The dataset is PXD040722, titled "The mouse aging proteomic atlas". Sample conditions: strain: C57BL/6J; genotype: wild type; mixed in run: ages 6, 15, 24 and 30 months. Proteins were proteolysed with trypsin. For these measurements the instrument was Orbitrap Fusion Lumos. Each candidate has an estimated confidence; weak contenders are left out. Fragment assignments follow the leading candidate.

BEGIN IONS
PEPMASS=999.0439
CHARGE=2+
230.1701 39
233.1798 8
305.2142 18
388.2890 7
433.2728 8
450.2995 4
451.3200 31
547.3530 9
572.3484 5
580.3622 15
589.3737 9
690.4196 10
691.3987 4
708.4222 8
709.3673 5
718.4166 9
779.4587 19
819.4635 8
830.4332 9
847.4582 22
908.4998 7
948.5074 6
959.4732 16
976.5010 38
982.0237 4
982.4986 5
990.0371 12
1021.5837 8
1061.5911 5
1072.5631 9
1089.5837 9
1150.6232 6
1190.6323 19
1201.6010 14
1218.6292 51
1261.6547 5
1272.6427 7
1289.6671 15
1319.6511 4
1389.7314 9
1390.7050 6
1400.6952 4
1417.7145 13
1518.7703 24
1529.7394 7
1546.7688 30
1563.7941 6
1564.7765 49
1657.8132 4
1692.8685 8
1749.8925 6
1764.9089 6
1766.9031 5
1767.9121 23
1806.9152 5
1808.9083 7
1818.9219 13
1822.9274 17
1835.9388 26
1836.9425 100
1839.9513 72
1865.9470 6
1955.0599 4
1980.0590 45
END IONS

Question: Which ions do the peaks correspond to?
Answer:
| m/z | ion |
|---|---|
| 451.3200 | y1 |
| 580.3622 | y2 |
| 708.4222 | y3 |
| 779.4587 | y4 |
| 908.4998 | y5 |
| 1021.5837 | y6 |
| 1150.6232 | y7 |
| 433.2728 | b1 |
| 589.3737 | b2 |
| 718.4166 | b3 |
| 847.4582 | b4 |
| 976.5010 | b5 |
| 1089.5837 | b6 |
| 1218.6292 | b7 |
| 1289.6671 | b8 |
| 1417.7145 | b9 |
| 709.3673 | b9++ |
| 1546.7688 | b10 |
| 691.3987 | y3-NH3 |
| 1261.6547 | y8-H2O |
| 1390.7050 | y9-H2O |
| 572.3484 | b2-NH3 |
| 830.4332 | b4-NH3 |
| 959.4732 | b5-NH3 |
| 1072.5631 | b6-NH3 |
| 1201.6010 | b7-NH3 |
| 1272.6427 | b8-NH3 |
| 1400.6952 | b9-NH3 |
| 1529.7394 | b10-NH3 |
| 690.4196 | a3 |
| 819.4635 | a4 |
| 948.5074 | a5 |
| 1061.5911 | a6 |
| 1190.6323 | a7 |
| 1389.7314 | a9 |
| 1518.7703 | a10 |
| 990.0371 | prec-H2O++ |
| 305.2142 | whole tag |

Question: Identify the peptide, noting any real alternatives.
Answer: [+304.2071]-QREEEIEAQEK[+304.2071] 99%

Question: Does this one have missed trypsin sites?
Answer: 1 (after R2).

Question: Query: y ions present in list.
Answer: y1, y2, y3, y4, y5, y6 and y7.

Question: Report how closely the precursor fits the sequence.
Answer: A theoretical m/z of 999.0434 puts the error at +0.5 ppm.